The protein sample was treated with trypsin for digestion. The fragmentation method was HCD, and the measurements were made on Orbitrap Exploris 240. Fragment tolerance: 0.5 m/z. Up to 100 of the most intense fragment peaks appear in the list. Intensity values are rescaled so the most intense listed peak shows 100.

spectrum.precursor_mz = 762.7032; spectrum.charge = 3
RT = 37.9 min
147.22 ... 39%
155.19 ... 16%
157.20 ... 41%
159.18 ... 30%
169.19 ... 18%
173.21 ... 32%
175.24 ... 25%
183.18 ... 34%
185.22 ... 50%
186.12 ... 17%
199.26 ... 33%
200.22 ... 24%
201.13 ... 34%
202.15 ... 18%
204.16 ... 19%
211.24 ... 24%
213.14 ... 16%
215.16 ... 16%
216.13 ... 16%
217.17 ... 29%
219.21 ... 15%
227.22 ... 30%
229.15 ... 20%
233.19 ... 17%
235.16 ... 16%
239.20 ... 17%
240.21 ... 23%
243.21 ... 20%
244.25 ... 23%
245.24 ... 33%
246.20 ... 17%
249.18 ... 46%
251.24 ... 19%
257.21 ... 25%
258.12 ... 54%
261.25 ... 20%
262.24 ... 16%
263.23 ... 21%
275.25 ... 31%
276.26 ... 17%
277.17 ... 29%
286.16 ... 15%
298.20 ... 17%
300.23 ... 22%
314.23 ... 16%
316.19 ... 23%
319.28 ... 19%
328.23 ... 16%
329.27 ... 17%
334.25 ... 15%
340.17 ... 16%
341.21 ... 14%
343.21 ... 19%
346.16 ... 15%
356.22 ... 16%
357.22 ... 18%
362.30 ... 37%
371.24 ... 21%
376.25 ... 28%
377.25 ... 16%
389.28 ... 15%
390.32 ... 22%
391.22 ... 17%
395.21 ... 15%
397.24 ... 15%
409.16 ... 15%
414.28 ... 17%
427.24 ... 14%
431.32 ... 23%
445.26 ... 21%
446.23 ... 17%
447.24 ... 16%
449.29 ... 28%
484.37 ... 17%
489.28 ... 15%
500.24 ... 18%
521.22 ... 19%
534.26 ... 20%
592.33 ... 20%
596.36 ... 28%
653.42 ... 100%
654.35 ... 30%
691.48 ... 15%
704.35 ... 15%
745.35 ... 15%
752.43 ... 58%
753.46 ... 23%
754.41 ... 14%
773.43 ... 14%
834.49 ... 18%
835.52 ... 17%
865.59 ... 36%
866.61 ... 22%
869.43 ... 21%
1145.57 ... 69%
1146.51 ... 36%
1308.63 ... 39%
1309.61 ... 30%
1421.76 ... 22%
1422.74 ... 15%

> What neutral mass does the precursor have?
First m/z − 1.00728, then × 3: 2285.088 Da.

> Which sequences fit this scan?
YITEHEQEDYLLVGFSSQK, very strong

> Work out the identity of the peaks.
653.42: y(6) | 1145.57: b(9) | 752.43: y(7) | 249.18: a(2) | 1308.63: b(10) | 147.22: y(1) | 362.30: y(3) | 865.59: y(8) | 1146.51: b(9) iso1 | 275.25: y(2) | 1309.61: b(10) iso1 | 654.35: y(6) iso1 | 277.17: b(2) | 449.29: y(4) | 596.36: y(5) | 257.21: y(2)-H2O | 753.46: y(7) iso1 | 431.32: y(4)-H2O | 1421.76: b(11) | 866.61: y(8) iso1 | 489.28: b(4)-H2O | 1422.74: b(11) iso1 | 773.43: b(6)

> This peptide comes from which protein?
Guanine nucleotide-binding protein subunit gamma-1 (LOC725883, A0A7M7GNU1), residues 39 to 57.